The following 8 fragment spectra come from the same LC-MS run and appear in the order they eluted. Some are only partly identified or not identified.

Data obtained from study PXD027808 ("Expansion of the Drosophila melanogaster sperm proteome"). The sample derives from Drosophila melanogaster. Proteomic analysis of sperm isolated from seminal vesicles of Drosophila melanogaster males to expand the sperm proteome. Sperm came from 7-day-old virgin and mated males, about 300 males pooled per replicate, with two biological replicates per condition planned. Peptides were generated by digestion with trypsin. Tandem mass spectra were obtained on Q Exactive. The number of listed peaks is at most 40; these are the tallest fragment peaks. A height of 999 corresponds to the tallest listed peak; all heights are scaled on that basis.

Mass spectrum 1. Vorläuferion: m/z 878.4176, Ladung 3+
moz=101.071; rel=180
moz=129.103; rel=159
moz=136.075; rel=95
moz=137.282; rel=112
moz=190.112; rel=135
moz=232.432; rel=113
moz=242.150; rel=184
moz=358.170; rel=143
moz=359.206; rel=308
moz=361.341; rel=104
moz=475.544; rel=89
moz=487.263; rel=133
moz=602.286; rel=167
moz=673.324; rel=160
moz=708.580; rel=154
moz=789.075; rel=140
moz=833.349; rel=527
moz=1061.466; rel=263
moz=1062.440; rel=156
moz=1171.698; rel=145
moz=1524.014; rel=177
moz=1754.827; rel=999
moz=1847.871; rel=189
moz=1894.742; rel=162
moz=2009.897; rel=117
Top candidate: ASQAVNQMLLLQQM(ox)DIC(cam)ADQPSR (confidence 55%); else ASQAVNQM(ox)LLLQQMDIC(cam)ADQPSR (confidence 35%)
Too few site-determining ions to place the modification firmly.
Measured neutral mass: 2632.231 Da
Fragment annotation, taking the likeliest candidate:
moz=101.071; rel=180; ion=imm. Q
moz=129.103; rel=159; ion=unassigned
moz=136.075; rel=95; ion=unassigned
moz=137.282; rel=112; ion=unassigned
moz=190.112; rel=135; ion=unassigned
moz=232.432; rel=113; ion=unassigned
moz=242.150; rel=184; ion=unassigned
moz=358.170; rel=143; ion=b4
moz=359.206; rel=308; ion=y3
moz=361.341; rel=104; ion=unassigned
moz=475.544; rel=89; ion=unassigned
moz=487.263; rel=133; ion=y4
moz=602.286; rel=167; ion=y5
moz=673.324; rel=160; ion=y6
moz=708.580; rel=154; ion=unassigned
moz=789.075; rel=140; ion=unassigned
moz=833.349; rel=527; ion=y7
moz=1061.466; rel=263; ion=y9
moz=1062.440; rel=156; ion=unassigned
moz=1171.698; rel=145; ion=unassigned
moz=1524.014; rel=177; ion=unassigned
moz=1754.827; rel=999; ion=unassigned
moz=1847.871; rel=189; ion=unassigned
moz=1894.742; rel=162; ion=unassigned
moz=2009.897; rel=117; ion=unassigned

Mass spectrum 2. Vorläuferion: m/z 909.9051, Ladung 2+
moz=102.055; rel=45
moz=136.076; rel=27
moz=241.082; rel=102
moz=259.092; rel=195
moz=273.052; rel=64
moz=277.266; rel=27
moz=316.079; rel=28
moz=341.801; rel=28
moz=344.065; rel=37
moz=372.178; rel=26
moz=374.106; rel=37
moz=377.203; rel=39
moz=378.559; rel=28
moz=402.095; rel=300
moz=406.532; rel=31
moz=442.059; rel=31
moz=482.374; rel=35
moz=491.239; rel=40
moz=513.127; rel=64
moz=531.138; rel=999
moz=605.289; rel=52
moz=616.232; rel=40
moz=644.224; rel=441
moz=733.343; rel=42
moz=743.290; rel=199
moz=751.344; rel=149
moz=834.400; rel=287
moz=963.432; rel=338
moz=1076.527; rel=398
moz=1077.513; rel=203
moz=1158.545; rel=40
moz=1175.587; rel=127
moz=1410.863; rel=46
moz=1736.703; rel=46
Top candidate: C(pyrocam)EEELVLETQNNTEK (confidence 75%)
Measured neutral mass: 1817.796 Da
Fragment annotation:
moz=102.055; rel=45; ion=imm. E
moz=136.076; rel=27; ion=unassigned
moz=241.082; rel=102; ion=int(EE-H2O)
moz=259.092; rel=195; ion=int(EE)
moz=273.052; rel=64; ion=b2
moz=277.266; rel=27; ion=unassigned
moz=316.079; rel=28; ion=unassigned
moz=341.801; rel=28; ion=unassigned
moz=344.065; rel=37; ion=unassigned
moz=372.178; rel=26; ion=int(EEL)
moz=374.106; rel=37; ion=a3
moz=377.203; rel=39; ion=y3
moz=378.559; rel=28; ion=unassigned
moz=402.095; rel=300; ion=b3
moz=406.532; rel=31; ion=unassigned
moz=442.059; rel=31; ion=unassigned
moz=482.374; rel=35; ion=unassigned
moz=491.239; rel=40; ion=y4
moz=513.127; rel=64; ion=b4-H2O
moz=531.138; rel=999; ion=b4
moz=605.289; rel=52; ion=y5
moz=616.232; rel=40; ion=unassigned
moz=644.224; rel=441; ion=b5
moz=733.343; rel=42; ion=y6
moz=743.290; rel=199; ion=b6
moz=751.344; rel=149; ion=unassigned
moz=834.400; rel=287; ion=y7
moz=963.432; rel=338; ion=y8
moz=1076.527; rel=398; ion=y9
moz=1077.513; rel=203; ion=unassigned
moz=1158.545; rel=40; ion=y10-NH3
moz=1175.587; rel=127; ion=y10
moz=1410.863; rel=46; ion=unassigned
moz=1736.703; rel=46; ion=unassigned

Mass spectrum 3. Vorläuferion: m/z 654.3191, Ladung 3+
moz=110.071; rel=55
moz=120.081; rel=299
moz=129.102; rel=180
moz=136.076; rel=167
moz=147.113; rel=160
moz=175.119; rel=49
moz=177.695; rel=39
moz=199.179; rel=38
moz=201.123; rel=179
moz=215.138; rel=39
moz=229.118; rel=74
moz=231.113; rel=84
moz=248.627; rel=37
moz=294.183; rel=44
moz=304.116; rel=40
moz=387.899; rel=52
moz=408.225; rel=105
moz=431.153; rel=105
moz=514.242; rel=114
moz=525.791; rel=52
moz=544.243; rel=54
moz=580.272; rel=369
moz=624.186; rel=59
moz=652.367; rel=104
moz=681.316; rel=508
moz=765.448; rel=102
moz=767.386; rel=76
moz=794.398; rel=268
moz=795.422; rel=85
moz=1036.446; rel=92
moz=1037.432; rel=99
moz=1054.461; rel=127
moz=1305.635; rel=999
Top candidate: YQYHLDSFIITGN(deam)NFK (confidence 80%); else YQYHLDSFIITGNN(deam)FK (confidence 10%)
Too few site-determining ions to place the modification firmly.
Measured neutral mass: 1959.935 Da
Fragment annotation, taking the likeliest candidate:
moz=110.071; rel=55; ion=imm. H
moz=120.081; rel=299; ion=imm. F
moz=129.102; rel=180; ion=y1-H2O
moz=136.076; rel=167; ion=imm. Y
moz=147.113; rel=160; ion=y1
moz=175.119; rel=49; ion=unassigned
moz=177.695; rel=39; ion=unassigned
moz=199.179; rel=38; ion=unassigned
moz=201.123; rel=179; ion=int(LD-CO)
moz=215.138; rel=39; ion=int(IT)
moz=229.118; rel=74; ion=int(LD)
moz=231.113; rel=84; ion=unassigned
moz=248.627; rel=37; ion=unassigned
moz=294.183; rel=44; ion=y2
moz=304.116; rel=40; ion=unassigned
moz=387.899; rel=52; ion=unassigned
moz=408.225; rel=105; ion=y3
moz=431.153; rel=105; ion=unassigned
moz=514.242; rel=114; ion=unassigned
moz=525.791; rel=52; ion=unassigned
moz=544.243; rel=54; ion=unassigned
moz=580.272; rel=369; ion=y5
moz=624.186; rel=59; ion=unassigned
moz=652.367; rel=104; ion=unassigned
moz=681.316; rel=508; ion=y6
moz=765.448; rel=102; ion=unassigned
moz=767.386; rel=76; ion=unassigned
moz=794.398; rel=268; ion=y7
moz=795.422; rel=85; ion=unassigned
moz=1036.446; rel=92; ion=b8-H2O
moz=1037.432; rel=99; ion=b8-NH3
moz=1054.461; rel=127; ion=b8
moz=1305.635; rel=999; ion=unassigned

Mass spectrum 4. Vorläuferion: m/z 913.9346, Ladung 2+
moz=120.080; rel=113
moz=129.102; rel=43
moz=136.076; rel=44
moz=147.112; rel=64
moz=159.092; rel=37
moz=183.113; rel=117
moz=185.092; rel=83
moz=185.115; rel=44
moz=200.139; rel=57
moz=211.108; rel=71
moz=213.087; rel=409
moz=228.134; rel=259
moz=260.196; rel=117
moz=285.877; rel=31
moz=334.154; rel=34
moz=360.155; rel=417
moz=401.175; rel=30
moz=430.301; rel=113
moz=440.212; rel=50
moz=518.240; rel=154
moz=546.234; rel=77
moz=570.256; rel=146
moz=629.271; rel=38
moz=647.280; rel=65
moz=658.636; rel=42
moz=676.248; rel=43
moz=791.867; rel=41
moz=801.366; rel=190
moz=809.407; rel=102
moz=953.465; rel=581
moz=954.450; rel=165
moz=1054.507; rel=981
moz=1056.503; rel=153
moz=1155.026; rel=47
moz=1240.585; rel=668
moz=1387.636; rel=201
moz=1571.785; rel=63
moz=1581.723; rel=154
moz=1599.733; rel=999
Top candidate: LNPDFWTGSTM(diox)DGILK (confidence 85%)
Measured neutral mass: 1825.855 Da
Residues the ladder does not order: L1-N2, P3-D4, G8-S9, T10-D12, G13-I14
Fragment annotation:
moz=120.080; rel=113; ion=imm. F
moz=129.102; rel=43; ion=y1-H2O
moz=136.076; rel=44; ion=unassigned
moz=147.112; rel=64; ion=y1
moz=159.092; rel=37; ion=imm. W
moz=183.113; rel=117; ion=unassigned
moz=185.092; rel=83; ion=int(PD-CO)
moz=185.115; rel=44; ion=unassigned
moz=200.139; rel=57; ion=a2
moz=211.108; rel=71; ion=b2-NH3
moz=213.087; rel=409; ion=int(PD)
moz=228.134; rel=259; ion=b2
moz=260.196; rel=117; ion=y2
moz=285.877; rel=31; ion=unassigned
moz=334.154; rel=34; ion=int(FW)
moz=360.155; rel=417; ion=int(PDF)
moz=401.175; rel=30; ion=unassigned
moz=430.301; rel=113; ion=y4
moz=440.212; rel=50; ion=b4
moz=518.240; rel=154; ion=unassigned
moz=546.234; rel=77; ion=int(PDFW)
moz=570.256; rel=146; ion=b5-NH3
moz=629.271; rel=38; ion=unassigned
moz=647.280; rel=65; ion=int(PDFWT)
moz=658.636; rel=42; ion=unassigned
moz=676.248; rel=43; ion=unassigned
moz=791.867; rel=41; ion=y14-NH3++
moz=801.366; rel=190; ion=unassigned
moz=809.407; rel=102; ion=y7
moz=953.465; rel=581; ion=y9
moz=954.450; rel=165; ion=unassigned
moz=1054.507; rel=981; ion=y10
moz=1056.503; rel=153; ion=unassigned
moz=1155.026; rel=47; ion=unassigned
moz=1240.585; rel=668; ion=y11
moz=1387.636; rel=201; ion=y12
moz=1571.785; rel=63; ion=unassigned
moz=1581.723; rel=154; ion=y14-H2O
moz=1599.733; rel=999; ion=y14

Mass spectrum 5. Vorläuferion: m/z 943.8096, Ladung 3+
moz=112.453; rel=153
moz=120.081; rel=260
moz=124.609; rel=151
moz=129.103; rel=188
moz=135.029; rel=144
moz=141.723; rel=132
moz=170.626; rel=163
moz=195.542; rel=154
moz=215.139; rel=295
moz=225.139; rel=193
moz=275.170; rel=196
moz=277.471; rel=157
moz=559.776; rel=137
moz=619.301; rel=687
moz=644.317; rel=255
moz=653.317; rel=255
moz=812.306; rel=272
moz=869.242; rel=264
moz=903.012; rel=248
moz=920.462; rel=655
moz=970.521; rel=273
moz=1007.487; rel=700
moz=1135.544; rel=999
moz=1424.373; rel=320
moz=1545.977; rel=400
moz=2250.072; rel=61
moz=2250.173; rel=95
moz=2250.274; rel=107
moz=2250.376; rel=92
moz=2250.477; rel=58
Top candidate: ELEDFKLVM(ox)TTIGTVQSSTLTNEQK as its M+1 isotope (confidence 60%)
Measured neutral mass: 2828.407 Da (M+1 peak)
Fragment annotation:
moz=112.453; rel=153; ion=unassigned
moz=120.081; rel=260; ion=imm. F
moz=124.609; rel=151; ion=unassigned
moz=129.103; rel=188; ion=y1-H2O
moz=135.029; rel=144; ion=unassigned
moz=141.723; rel=132; ion=unassigned
moz=170.626; rel=163; ion=unassigned
moz=195.542; rel=154; ion=unassigned
moz=215.139; rel=295; ion=a2
moz=225.139; rel=193; ion=unassigned
moz=275.170; rel=196; ion=y2
moz=277.471; rel=157; ion=unassigned
moz=559.776; rel=137; ion=unassigned
moz=619.301; rel=687; ion=y5
moz=644.317; rel=255; ion=unassigned
moz=653.317; rel=255; ion=b11-H2O++
moz=812.306; rel=272; ion=unassigned
moz=869.242; rel=264; ion=unassigned
moz=903.012; rel=248; ion=unassigned
moz=920.462; rel=655; ion=y8
moz=970.521; rel=273; ion=unassigned
moz=1007.487; rel=700; ion=y9
moz=1135.544; rel=999; ion=y10
moz=1424.373; rel=320; ion=unassigned
moz=1545.977; rel=400; ion=unassigned
moz=2250.072; rel=61; ion=unassigned
moz=2250.173; rel=95; ion=unassigned
moz=2250.274; rel=107; ion=unassigned
moz=2250.376; rel=92; ion=unassigned
moz=2250.477; rel=58; ion=unassigned

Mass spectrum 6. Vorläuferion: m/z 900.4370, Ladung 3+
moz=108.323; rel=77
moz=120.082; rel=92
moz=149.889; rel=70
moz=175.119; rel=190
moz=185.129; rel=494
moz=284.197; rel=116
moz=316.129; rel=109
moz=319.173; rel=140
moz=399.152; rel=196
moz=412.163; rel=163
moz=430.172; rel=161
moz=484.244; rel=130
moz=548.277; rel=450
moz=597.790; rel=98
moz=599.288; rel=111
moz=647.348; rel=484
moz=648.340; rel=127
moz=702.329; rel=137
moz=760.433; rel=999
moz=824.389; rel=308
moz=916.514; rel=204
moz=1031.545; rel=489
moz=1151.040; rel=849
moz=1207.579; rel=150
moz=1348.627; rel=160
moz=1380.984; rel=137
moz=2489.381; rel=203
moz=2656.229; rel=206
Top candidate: EWNIQGLPADDLSTENGVIVTQGSR (confidence 90%)
Measured neutral mass: 2698.289 Da
Residues the ladder does not order: E1-W2, I4-N16, G17-V18, T21-Q22, G23-S24
Fragment annotation:
moz=108.323; rel=77; ion=unassigned
moz=120.082; rel=92; ion=unassigned
moz=149.889; rel=70; ion=unassigned
moz=175.119; rel=190; ion=y1
moz=185.129; rel=494; ion=unassigned
moz=284.197; rel=116; ion=unassigned
moz=316.129; rel=109; ion=b2
moz=319.173; rel=140; ion=y3
moz=399.152; rel=196; ion=int(PADD)
moz=412.163; rel=163; ion=b3-H2O
moz=430.172; rel=161; ion=b3
moz=484.244; rel=130; ion=unassigned
moz=548.277; rel=450; ion=y5
moz=597.790; rel=98; ion=unassigned
moz=599.288; rel=111; ion=unassigned
moz=647.348; rel=484; ion=y6
moz=648.340; rel=127; ion=unassigned
moz=702.329; rel=137; ion=unassigned
moz=760.433; rel=999; ion=y7
moz=824.389; rel=308; ion=b7-NH3
moz=916.514; rel=204; ion=y9
moz=1031.545; rel=489; ion=unassigned
moz=1151.040; rel=849; ion=unassigned
moz=1207.579; rel=150; ion=unassigned
moz=1348.627; rel=160; ion=unassigned
moz=1380.984; rel=137; ion=unassigned
moz=2489.381; rel=203; ion=unassigned
moz=2656.229; rel=206; ion=unassigned

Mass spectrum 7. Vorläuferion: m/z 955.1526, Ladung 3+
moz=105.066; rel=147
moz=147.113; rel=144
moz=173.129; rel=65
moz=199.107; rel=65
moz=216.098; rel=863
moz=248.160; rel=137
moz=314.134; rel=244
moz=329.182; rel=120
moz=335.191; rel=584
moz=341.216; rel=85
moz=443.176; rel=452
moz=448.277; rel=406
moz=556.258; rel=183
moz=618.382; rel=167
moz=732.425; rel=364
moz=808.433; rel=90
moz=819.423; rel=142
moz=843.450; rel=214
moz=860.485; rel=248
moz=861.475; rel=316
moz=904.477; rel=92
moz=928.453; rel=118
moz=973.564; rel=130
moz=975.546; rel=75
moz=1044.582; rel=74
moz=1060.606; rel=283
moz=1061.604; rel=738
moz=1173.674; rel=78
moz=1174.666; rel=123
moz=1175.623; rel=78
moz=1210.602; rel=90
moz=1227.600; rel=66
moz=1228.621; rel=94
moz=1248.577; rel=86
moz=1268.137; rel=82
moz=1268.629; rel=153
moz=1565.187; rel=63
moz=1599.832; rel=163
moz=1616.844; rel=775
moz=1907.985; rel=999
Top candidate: SQIGEWNIQGLPTDELSIQNGIISTK and a sodium ion in place of a proton (+21.982 Da), position not fixed by the fragments (confidence 90%)
Measured neutral mass: 2862.436 Da
Fragment annotation:
moz=105.066; rel=147; ion=unassigned
moz=147.113; rel=144; ion=y1
moz=173.129; rel=65; ion=unassigned
moz=199.107; rel=65; ion=int(PT)
moz=216.098; rel=863; ion=b2
moz=248.160; rel=137; ion=y2
moz=314.134; rel=244; ion=unassigned
moz=329.182; rel=120; ion=b3
moz=335.191; rel=584; ion=y3
moz=341.216; rel=85; ion=unassigned
moz=443.176; rel=452; ion=unassigned
moz=448.277; rel=406; ion=y4
moz=556.258; rel=183; ion=unassigned
moz=618.382; rel=167; ion=y6
moz=732.425; rel=364; ion=y7
moz=808.433; rel=90; ion=unassigned
moz=819.423; rel=142; ion=y15++
moz=843.450; rel=214; ion=y8-NH3
moz=860.485; rel=248; ion=y8
moz=861.475; rel=316; ion=unassigned
moz=904.477; rel=92; ion=y17++
moz=928.453; rel=118; ion=b8
moz=973.564; rel=130; ion=y9
moz=975.546; rel=75; ion=unassigned
moz=1044.582; rel=74; ion=unassigned
moz=1060.606; rel=283; ion=y10
moz=1061.604; rel=738; ion=unassigned
moz=1173.674; rel=78; ion=y11
moz=1174.666; rel=123; ion=unassigned
moz=1175.623; rel=78; ion=unassigned
moz=1210.602; rel=90; ion=unassigned
moz=1227.600; rel=66; ion=unassigned
moz=1228.621; rel=94; ion=unassigned
moz=1248.577; rel=86; ion=unassigned
moz=1268.137; rel=82; ion=y23++
moz=1268.629; rel=153; ion=y23++ isotope
moz=1565.187; rel=63; ion=unassigned
moz=1599.832; rel=163; ion=unassigned
moz=1616.844; rel=775; ion=unassigned
moz=1907.985; rel=999; ion=unassigned

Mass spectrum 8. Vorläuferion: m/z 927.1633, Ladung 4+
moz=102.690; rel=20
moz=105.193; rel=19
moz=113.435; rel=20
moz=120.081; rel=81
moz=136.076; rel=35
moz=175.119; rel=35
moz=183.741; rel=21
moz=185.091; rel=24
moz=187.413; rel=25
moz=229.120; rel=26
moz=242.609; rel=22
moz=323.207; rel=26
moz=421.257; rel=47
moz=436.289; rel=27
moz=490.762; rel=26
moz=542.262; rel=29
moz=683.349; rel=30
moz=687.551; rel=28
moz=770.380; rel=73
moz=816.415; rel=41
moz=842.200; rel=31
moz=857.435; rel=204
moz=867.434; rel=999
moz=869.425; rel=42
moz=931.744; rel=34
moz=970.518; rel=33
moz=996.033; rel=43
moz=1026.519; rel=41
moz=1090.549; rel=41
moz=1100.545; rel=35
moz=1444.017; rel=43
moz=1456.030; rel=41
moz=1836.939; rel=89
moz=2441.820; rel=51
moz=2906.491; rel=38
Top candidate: DAPEGQEEEDEEM(ox)SFEPPKIYEEIPSFDFVR as its M+1 isotope (confidence 80%); else DAP(ox)EGQEEEDEEMSFEPPKIYEEIPSFDFVR as its M+1 isotope (confidence 10%)
Too few site-determining ions to place the modification firmly.
Measured neutral mass: 3704.624 Da (M+1 peak)
Fragment annotation, taking the likeliest candidate:
moz=102.690; rel=20; ion=unassigned
moz=105.193; rel=19; ion=unassigned
moz=113.435; rel=20; ion=unassigned
moz=120.081; rel=81; ion=imm. F
moz=136.076; rel=35; ion=imm. Y
moz=175.119; rel=35; ion=y1
moz=183.741; rel=21; ion=unassigned
moz=185.091; rel=24; ion=int(PS)
moz=187.413; rel=25; ion=unassigned
moz=229.120; rel=26; ion=unassigned
moz=242.609; rel=22; ion=unassigned
moz=323.207; rel=26; ion=int(PPK)
moz=421.257; rel=47; ion=y3
moz=436.289; rel=27; ion=int(PPKI)
moz=490.762; rel=26; ion=y8++
moz=542.262; rel=29; ion=unassigned
moz=683.349; rel=30; ion=y5
moz=687.551; rel=28; ion=unassigned
moz=770.380; rel=73; ion=y6
moz=816.415; rel=41; ion=unassigned
moz=842.200; rel=31; ion=unassigned
moz=857.435; rel=204; ion=unassigned
moz=867.434; rel=999; ion=y7
moz=869.425; rel=42; ion=unassigned
moz=931.744; rel=34; ion=unassigned
moz=970.518; rel=33; ion=unassigned
moz=996.033; rel=43; ion=unassigned
moz=1026.519; rel=41; ion=unassigned
moz=1090.549; rel=41; ion=unassigned
moz=1100.545; rel=35; ion=y18++
moz=1444.017; rel=43; ion=unassigned
moz=1456.030; rel=41; ion=unassigned
moz=1836.939; rel=89; ion=y15
moz=2441.820; rel=51; ion=unassigned
moz=2906.491; rel=38; ion=unassigned